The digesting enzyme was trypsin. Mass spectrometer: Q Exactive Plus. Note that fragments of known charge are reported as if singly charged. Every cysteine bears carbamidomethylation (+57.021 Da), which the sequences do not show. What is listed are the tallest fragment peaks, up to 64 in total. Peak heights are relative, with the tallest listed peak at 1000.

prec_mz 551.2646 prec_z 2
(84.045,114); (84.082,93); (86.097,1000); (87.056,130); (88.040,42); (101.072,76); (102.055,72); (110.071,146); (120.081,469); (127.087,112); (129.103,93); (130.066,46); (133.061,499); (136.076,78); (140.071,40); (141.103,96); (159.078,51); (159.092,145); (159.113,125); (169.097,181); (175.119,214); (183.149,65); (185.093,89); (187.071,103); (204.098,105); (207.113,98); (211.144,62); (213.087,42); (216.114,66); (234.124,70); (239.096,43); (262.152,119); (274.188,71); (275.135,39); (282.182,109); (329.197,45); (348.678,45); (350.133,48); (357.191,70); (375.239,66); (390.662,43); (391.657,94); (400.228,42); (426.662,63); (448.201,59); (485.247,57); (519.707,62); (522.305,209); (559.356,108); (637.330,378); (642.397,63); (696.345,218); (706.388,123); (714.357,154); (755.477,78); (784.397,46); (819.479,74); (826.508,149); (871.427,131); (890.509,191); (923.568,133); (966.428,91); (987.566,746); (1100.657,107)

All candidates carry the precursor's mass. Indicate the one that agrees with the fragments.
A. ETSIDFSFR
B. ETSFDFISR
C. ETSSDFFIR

Option B: ETSFDFISR. b and y ions that find a matching peak: 3 for A, 7 for B and 3 for C.

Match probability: 99%
Marked peaks: 175.12 (y1 +R), 262.15 (y2 +S), 375.24 (y3 +I), 522.31 (y4 +F), 637.33 (y5 +D), 784.40 (y6 +F), 871.43 (y7 +S), 213.09 (b2-H2O), 102.06 (a1), 350.13 (int. SFD), 84.05 (imm. E-H2O), 86.10 (imm. L/I), 88.04 (imm. D), 120.08 (imm. F)